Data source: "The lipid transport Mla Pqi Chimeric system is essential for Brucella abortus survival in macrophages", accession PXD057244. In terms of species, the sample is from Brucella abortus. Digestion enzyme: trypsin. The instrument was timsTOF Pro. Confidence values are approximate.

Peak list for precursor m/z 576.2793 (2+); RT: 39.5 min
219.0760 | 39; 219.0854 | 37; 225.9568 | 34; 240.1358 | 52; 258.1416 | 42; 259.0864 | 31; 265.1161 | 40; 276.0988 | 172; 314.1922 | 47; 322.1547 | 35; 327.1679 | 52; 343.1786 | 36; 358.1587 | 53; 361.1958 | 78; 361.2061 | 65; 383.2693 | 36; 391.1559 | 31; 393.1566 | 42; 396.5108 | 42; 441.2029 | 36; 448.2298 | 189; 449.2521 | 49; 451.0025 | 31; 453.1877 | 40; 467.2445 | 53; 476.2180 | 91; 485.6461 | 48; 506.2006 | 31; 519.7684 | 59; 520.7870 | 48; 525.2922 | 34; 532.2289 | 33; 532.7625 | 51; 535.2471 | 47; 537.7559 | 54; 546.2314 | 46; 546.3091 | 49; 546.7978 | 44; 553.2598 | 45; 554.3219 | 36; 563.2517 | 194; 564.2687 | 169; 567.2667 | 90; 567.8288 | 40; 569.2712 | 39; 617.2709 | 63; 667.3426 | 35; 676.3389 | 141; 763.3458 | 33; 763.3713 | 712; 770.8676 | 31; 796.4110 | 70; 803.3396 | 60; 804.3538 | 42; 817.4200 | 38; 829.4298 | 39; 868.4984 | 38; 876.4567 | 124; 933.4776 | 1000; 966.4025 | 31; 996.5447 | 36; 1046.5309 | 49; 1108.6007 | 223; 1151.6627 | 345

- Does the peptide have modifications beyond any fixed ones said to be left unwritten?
  None.

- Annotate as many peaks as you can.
  - 448.2298: y3
- 563.2517: y4
- 676.3389: y5
- 763.3713: y6
- 876.4567: y7
- 933.4776: y8
- 467.2445: y8++
- 532.7625: y9++
- 219.0760: b2
- 276.0988: b3
- 476.2180: b5
- 546.2314: y4-NH3
- 567.2667: parent-H2O++

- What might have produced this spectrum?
  SMGLSLDWSR (very strong, 99%)

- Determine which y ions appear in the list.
  y3, y4, y5, y6, y7, y8 and y9.